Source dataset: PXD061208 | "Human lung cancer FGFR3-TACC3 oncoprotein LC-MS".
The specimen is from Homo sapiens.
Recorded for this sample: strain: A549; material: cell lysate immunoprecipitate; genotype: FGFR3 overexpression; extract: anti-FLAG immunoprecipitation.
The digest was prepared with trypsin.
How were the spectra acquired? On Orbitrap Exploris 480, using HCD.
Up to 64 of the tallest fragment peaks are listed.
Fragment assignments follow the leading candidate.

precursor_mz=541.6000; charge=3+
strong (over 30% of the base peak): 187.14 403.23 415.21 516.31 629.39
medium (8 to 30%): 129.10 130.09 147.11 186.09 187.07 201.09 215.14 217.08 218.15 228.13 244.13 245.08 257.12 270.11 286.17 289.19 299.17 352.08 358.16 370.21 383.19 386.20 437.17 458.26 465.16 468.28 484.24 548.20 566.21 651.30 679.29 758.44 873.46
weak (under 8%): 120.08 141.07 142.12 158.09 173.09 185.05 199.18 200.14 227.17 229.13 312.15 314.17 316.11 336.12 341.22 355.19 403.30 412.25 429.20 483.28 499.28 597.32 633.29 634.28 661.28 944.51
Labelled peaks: 147.11: y1 +K; 218.15: y2 +A; 289.19: y3 +A; 403.23: y4 +N; 516.31: y5 +I; 629.39: y6 +L; 758.44: y7 +E; 873.46: y8 +D; 944.51: y9 +A; 215.14: b2 +TI; 286.17: b3 +A; 415.21: b4 +E; 566.21: b5 +C(triox); 679.29: b6 +L; 129.10: y1-H2O; 130.09: y1-NH3; 200.14: y2-H2O; 386.20: y4-NH3; 499.28: y5-NH3; 548.20: b5-H2O; 661.28: b6-H2O; 187.14: a2; 651.30: a6; 158.09: int. NA-CO; 173.09: int. AE-CO; 186.09: int. NA; 187.07: int. AD; 199.18: int. LI-CO; 201.09: int. AE; 217.08: int. DE-CO; 227.17: int. LI; 228.13: int. IN; 245.08: int. DE; 257.12: int. NAA; 299.17: int. INA; 314.17: int. IAE; 316.11: int. ADE; 336.12: int. C(triox)LA; 341.22: int. LIN; 352.08: int. AEC(triox); 358.16: int. DEL; 370.21: int. INAA; 412.25: int. LINA; 429.20: int. LADE; 465.16: int. IAEC(triox)
Candidates, best first:
1) TIAEC(triox)LADELINAAK | 0.90
Elemental formula: C67H115N17O27S
Monoisotopic mass: 1621.7869 Da
Precursor mass error: -5.4 ppm
Matched intensity: 83%
Source protein: Small ribosomal subunit protein uS7 (RPS5, P46782)
Location: 168-182
Organism: Homo sapiens